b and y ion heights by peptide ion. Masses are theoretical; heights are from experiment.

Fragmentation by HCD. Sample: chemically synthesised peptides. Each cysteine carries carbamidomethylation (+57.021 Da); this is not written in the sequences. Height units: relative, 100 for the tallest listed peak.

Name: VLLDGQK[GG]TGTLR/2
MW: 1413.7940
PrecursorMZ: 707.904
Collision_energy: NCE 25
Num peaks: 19
175.1190 13 y1+
213.1598 54 b2+
288.2030 5 y2+
326.2438 9 b3+
389.2507 5 y3+
441.2708 24 b4+
446.2722 18 y4+
487.7725 11 y8++
545.2860 23 y9++
547.3198 34 y5+
601.8280 100 y10++
626.3508 7 b6+
658.3701 45 y11++
789.4577 27 y6+
868.4887 9 b7+
917.5163 9 y7+
974.5378 51 y8+
1089.5647 70 y9+
1202.6488 56 y10+

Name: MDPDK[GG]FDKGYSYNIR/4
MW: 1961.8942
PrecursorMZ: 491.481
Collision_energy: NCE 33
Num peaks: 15
175.1190 43 y1+
247.0747 48 b2+
288.2030 38 y2+
402.2459 100 y3+
500.7642 27 y8++
558.2776 12 y9++
565.3093 56 y4+
572.9495 47 y13+++
631.8118 18 y10++
652.3413 61 y5+
752.8808 15 y11++
810.3943 14 y12++
815.4046 22 y6+
872.4261 51 y7+
1115.5480 9 y9+

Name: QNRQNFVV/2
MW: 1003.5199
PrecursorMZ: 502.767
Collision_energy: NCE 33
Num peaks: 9
118.0863 33 y1+
217.1547 21 y2+
321.1593 67 b5++
394.6935 23 b6++
399.2099 11 b3+
527.2685 12 b4+
641.3114 100 b5+
788.3798 84 b6+
887.4482 15 b7+

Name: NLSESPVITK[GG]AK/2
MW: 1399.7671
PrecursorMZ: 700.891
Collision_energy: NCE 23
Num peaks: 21
147.1128 5 y1+
218.1499 5 y2+
228.1343 69 b2+
315.1663 10 b3+
435.7740 6 y7++
444.2089 13 b4+
460.2878 4 y3+
479.2900 3 y8++
531.2409 30 b5+
561.3355 19 y4+
587.3273 43 y10++
628.2937 6 b6+
643.8694 13 y11++
674.4196 10 y5+
727.3621 4 b7+
773.4880 3 y6+
840.4462 7 b8+
870.5407 99 y7+
957.5728 65 y8+
1086.6154 29 y9+
1173.6473 100 y10+

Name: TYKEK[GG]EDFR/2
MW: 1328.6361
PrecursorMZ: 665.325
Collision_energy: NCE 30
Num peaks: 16
175.1190 6 y1+
265.1183 9 b2+
322.1874 100 y2+
393.2133 4 b3+
437.2143 6 y3+
522.2559 11 b4+
533.2698 83 y7++
566.2569 12 y4+
614.8015 20 y8++
764.3937 7 b5+
808.3948 30 y5+
893.4363 3 b6+
937.4374 61 y6+
1008.4633 34 b7+
1065.5323 45 y7+
1155.5317 2 b8+

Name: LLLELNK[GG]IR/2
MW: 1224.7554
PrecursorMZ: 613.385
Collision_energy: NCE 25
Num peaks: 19
175.1190 17 y1+
227.1754 85 b2+
288.2030 14 y2+
340.2595 18 b3+
379.2376 3 y5++
443.7589 4 y6++
469.3021 28 b4+
500.3009 100 y7++
530.3409 12 y3+
556.8430 25 y8++
582.3861 10 b5+
644.3839 53 y4+
696.4291 4 b6+
757.4679 63 y5+
886.5105 79 y6+
938.5670 10 b7+
999.5945 99 y7+
1051.6510 9 b8+
1112.6786 5 y8+

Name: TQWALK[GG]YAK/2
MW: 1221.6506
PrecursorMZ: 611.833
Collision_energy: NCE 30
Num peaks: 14
147.1128 7 y1+
218.1499 5 y2+
230.1135 68 b2+
381.2133 11 y3+
416.1928 8 b3+
487.2299 6 b4+
497.2794 7 y7++
561.3087 1 y8++
600.3140 2 b5+
623.3511 20 y4+
736.4352 25 y5+
807.4723 41 y6+
842.4519 1 b6+
993.5516 100 y7+

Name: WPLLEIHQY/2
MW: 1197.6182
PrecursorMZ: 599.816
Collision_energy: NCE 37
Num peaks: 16
182.0812 13 y1+
284.1393 19 b2+
310.1397 20 y2+
397.2234 22 b3+
445.2502 2 b7++
447.1987 100 y3+
506.7767 7 y8++
510.3075 16 b4+
560.2827 30 y4+
639.3501 11 b5+
689.3253 24 y5+
752.4341 8 b6+
802.4094 53 y6+
889.4930 3 b7+
915.4935 29 y7+
1012.5462 39 y8+

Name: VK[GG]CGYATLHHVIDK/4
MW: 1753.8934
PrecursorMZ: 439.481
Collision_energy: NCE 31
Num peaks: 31
147.1128 35 y1+
171.6104 2 b2++
251.6257 5 b3++
262.1397 48 y2+
287.8362 2 y7+++
306.1792 11 y5++
321.5188 4 y8+++
342.2136 7 b2+
345.1978 4 y9+++
374.7086 66 y6++
375.2238 38 y3+
397.1867 4 b6++
399.5523 4 y10+++
431.2507 41 y7++
471.9030 6 y12+++
474.2922 19 y4+
481.7745 73 y8++
502.2442 8 b3+
517.2931 100 y9++
552.6156 8 y13+++
559.2657 23 b4+
598.8248 18 y10++
611.3511 53 y5+
627.3355 29 y11++
641.3115 3 b10++
707.3508 23 y12++
722.3290 16 b5+
748.4100 39 y6+
793.3661 4 b6+
962.5418 6 y8+
1033.5789 5 y9+

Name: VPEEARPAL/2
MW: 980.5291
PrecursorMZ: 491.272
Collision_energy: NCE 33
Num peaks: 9
132.1019 1 y1+
197.1284 4 b2+
300.1918 4 y3+
441.7376 100 y8++
456.2929 2 y4+
527.3300 15 y5+
656.3726 39 y6+
785.4152 57 y7+
882.4680 23 y8+

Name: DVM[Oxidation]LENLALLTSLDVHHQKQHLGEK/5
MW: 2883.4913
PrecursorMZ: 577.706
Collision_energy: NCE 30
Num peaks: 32
147.1128 6 y1+
215.1026 9 b2+
333.1768 11 y3+
362.1380 24 b3+
446.2609 9 y4+
447.5776 4 y11+++
475.2221 9 b4+
523.6146 13 y13+++
552.6252 21 y14+++
552.7991 13 y9++
583.3198 7 y5+
586.3078 34 y15+++
604.2647 14 b5+
621.3286 18 y10++
624.0025 10 y16+++
661.6972 2 y17+++
670.8627 22 y11++
711.3784 5 y6+
718.3076 25 b6+
728.3762 38 y12++
784.9182 30 y13++
828.4343 73 y14++
831.3917 31 b7+
839.4734 6 y7+
870.4550 9 b23+++
878.9581 100 y15++
902.4288 14 b8+
935.5001 24 y16++
967.5320 4 y8+
992.0422 2 y17++
1104.5908 7 y9+
1241.6498 1 y10+

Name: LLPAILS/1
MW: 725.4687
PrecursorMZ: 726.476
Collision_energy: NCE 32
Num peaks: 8
219.1339 3 y2+
227.1754 28 b2+
324.2282 9 b3+
332.2180 6 y3+
395.2653 100 b4+
500.3079 63 y5+
508.3493 39 b5+
621.4334 3 b6+

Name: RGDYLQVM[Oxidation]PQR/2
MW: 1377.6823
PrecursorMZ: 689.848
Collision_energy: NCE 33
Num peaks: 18
175.1190 58 y1+
214.1299 4 b2+
329.1568 100 b3+
367.1850 6 b6++
400.2303 19 y3+
416.7192 5 b7++
492.2201 8 b4+
547.2657 6 y4+
605.3042 10 b5+
646.3341 5 y5+
733.3628 23 b6+
774.3927 4 y6+
832.4312 26 b7+
887.4767 14 y7+
979.4666 26 b8+
1050.5400 21 y8+
1204.5779 7 b10+
1222.5885 7 y10+

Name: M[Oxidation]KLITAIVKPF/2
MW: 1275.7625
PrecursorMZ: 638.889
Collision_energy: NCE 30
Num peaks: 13
263.1390 100 y2+
276.1376 19 b2+
389.2217 25 b3+
391.2340 18 y3+
502.3058 16 b4+
556.3490 4 b10++
674.3906 12 b6+
775.4713 15 y7+
787.4746 18 b7+
886.5430 27 b8+
888.5553 12 y8+
1001.6394 10 y9+
1014.6380 8 b9+